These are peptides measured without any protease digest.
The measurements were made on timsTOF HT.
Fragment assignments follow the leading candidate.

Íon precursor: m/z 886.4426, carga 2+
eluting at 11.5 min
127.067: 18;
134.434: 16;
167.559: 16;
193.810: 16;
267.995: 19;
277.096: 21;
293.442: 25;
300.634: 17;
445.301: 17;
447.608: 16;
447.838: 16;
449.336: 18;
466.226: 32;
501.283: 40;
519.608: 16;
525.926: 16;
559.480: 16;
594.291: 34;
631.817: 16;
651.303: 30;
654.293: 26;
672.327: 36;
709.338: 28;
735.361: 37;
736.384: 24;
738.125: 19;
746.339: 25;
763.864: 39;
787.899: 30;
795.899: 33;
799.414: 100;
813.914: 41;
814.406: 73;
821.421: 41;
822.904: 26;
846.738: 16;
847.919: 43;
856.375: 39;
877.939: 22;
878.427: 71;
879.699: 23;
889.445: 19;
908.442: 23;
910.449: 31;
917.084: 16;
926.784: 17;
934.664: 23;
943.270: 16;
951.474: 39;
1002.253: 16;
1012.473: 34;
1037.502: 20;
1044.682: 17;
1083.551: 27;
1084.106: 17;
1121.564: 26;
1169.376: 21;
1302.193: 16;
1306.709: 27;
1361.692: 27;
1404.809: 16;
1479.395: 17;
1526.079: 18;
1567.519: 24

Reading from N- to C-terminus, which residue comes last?
It is glutamine (Q).

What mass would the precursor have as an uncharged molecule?
1770.871 Da, where the mass equals 2 times (m/z − 1.00728).

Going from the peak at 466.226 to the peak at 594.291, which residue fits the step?
The gap comes to 128.065. The residue that fits is glutamine (Q), residue mass 128.059.

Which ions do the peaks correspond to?
466.226 y4 | 594.291 y5 | 651.303 y6 | 735.361 b14 2+ | 736.384 b7 | 763.864 b15 2+ | 821.421 y8 | 877.939 parent-NH3 2+ | 908.442 y9 | 951.474 b9 | 1121.564 b11

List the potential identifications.
AVNADKHQSLGGQYGVQ 99%